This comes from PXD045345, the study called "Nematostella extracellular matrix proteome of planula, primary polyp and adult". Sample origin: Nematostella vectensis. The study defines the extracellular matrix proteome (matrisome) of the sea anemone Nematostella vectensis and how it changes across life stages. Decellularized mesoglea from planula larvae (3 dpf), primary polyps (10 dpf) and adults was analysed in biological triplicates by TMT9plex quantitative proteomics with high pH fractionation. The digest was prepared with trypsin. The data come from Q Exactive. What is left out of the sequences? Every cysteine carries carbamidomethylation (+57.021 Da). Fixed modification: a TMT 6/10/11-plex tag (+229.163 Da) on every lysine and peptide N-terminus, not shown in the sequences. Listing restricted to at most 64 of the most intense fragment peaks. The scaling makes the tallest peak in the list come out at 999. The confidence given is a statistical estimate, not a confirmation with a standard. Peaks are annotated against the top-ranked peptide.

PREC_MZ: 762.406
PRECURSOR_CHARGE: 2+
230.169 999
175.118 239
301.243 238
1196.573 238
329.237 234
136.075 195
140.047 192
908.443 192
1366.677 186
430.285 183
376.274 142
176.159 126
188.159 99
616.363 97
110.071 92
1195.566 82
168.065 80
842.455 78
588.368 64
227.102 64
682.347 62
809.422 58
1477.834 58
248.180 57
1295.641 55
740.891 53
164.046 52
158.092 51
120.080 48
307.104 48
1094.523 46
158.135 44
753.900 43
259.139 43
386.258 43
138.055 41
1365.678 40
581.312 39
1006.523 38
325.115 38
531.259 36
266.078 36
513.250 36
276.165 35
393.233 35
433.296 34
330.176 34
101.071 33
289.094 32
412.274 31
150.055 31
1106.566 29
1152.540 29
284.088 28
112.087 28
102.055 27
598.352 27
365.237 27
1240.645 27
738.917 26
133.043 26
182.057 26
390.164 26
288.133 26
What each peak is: 175.118 = y1; 276.165 = y2; 682.347 = y6; 908.443 = y8; 1094.523 = y9; 1195.566 = y10; 329.237 = b1; 430.285 = b2; 616.363 = b3; 842.455 = b5; 1106.566 = b7; 158.092 = y1-NH3; 259.139 = y2-NH3; 330.176 = y3-NH3; 412.274 = b2-H2O; 598.352 = b3-H2O; 301.243 = a1; 588.368 = a3; 390.164 = internal PEY; 102.055 = Imm-E; 112.087 = Imm-R-NH3; 136.075 = Imm-Y; 230.169 = whole tag
Call: VTWPEYTAATR (prob. 0.99)
PTMs: only the fixed ones
Elemental formula: C67[13C]4H107N16[15N]O20
Theoretical neutral mass: 1522.7983 Da
Bond coverage: 7 of 10
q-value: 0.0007
Neutral mass: 1522.797 Da
Order not shown by the fragments: P4-E5, Y6-T7